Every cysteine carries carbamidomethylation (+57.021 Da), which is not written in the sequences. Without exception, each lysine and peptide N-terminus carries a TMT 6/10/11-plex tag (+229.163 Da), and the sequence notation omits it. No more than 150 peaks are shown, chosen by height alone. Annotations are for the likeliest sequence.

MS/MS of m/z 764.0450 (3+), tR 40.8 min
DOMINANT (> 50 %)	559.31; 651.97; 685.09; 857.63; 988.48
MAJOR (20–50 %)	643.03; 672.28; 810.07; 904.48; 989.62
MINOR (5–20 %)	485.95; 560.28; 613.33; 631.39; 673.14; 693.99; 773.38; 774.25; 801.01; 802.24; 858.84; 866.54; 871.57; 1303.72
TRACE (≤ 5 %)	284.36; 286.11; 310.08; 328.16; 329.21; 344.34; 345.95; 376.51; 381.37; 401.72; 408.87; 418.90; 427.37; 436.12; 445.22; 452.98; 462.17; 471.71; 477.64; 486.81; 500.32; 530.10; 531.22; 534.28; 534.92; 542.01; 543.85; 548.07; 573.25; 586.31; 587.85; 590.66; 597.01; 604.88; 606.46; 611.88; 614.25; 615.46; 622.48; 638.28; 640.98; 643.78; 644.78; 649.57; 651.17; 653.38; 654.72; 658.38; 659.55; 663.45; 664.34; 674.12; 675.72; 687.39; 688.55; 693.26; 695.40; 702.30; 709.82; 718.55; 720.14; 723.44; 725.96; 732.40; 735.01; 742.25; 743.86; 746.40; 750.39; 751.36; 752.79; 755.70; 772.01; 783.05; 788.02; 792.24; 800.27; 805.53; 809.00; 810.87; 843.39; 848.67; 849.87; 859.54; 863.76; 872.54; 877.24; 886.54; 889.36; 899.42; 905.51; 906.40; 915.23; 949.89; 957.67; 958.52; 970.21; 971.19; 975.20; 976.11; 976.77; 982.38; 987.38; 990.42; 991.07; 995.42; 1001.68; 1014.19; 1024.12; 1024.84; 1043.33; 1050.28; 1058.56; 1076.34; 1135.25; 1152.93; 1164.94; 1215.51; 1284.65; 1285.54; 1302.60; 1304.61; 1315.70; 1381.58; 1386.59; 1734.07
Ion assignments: y5 559.31 | y6 +L 672.28 | y7 +T 773.38 | y8 +M 904.48 | y10 +TA 1076.34 | y12 +PE 1302.60 | y12++ 651.97 | y16++ 859.54 | b6 889.36 | b7 +V 988.48 | b10++ +PET 658.38 | b11++ +A 693.99 | b13++ +MT 810.07 | b14++ +L 866.54 | y8-H2O 886.54 | y12-H2O 1284.65 | y12-H2O++ 643.03 | b2-H2O 427.37 | b7-H2O++ 485.95 | b11-H2O++ 685.09 | b12-H2O++ 750.39 | b13-H2O++ 801.01 | b14-H2O++ 857.63 | y5 iso1 560.28 | y6 iso1 673.14 | y7 iso1 774.25 | y8 iso1 905.51 | b7 iso1 989.62 | y12-H2O iso1 1285.54
Peptide call: TNQNDSVPETAMTLPSEAR
How sure: very high
PTMs: only the fixed ones; Explained intensity: 75%; Cleavages seen: 9 of 18; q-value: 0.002; Organism: Mus musculus; Observed mass: 2289.113 Da; Residues the ladder does not order: T1-Q3, N4-S6, P8-E9, P15-R19

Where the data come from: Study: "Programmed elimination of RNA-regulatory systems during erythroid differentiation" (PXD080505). The study covers Homo sapiens and Mus musculus. Sample conditions: material: sorted blood reticulocytes; method: TMT multiplexed, SPS-MS3 with FAIMS; fraction: BPRP fraction 06. Peptides were produced with trypsin as the protease. Precursors were fragmented using CID. Fragment tolerance: 0.5 m/z.